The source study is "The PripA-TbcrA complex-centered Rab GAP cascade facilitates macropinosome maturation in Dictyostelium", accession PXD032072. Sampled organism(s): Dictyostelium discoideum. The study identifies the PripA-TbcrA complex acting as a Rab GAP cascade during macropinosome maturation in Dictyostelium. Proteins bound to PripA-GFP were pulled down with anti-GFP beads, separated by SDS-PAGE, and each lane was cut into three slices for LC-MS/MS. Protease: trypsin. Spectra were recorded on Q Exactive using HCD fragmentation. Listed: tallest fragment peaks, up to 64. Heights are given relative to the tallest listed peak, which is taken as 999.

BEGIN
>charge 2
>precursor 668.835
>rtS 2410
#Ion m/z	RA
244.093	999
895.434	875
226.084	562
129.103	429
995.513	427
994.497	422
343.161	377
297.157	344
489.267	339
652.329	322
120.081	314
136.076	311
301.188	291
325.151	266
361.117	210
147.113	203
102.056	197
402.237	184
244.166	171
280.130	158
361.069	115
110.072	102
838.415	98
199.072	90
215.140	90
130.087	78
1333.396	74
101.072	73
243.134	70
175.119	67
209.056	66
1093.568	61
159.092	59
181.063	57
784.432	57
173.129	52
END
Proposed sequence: ENVVGWYSTGPK, probability 99%
Mods: none
Cleavages seen: 10 of 11
From protein: 26S proteasome non-ATPase regulatory subunit 7 (psmD7, Q54WI8)
Location: 87-98
Taxon: Dictyostelium discoideum
Observed mass: 1335.655 Da
Peak labels: [(102.056, "a1"), (129.103, "y1-H2O"), (130.087, "y1-NH3"), (136.076, "immonium Y"), (147.113, "y1"), (159.092, "immonium W"), (226.084, "b2-H2O"), (244.093, "b2"), (244.166, "y2"), (301.188, "y3"), (325.151, "b3-H2O"), (343.161, "b3"), (402.237, "y4"), (489.267, "y5"), (652.329, "y6"), (838.415, "y7"), (895.434, "y8"), (994.497, "y9"), (1093.568, "y10")]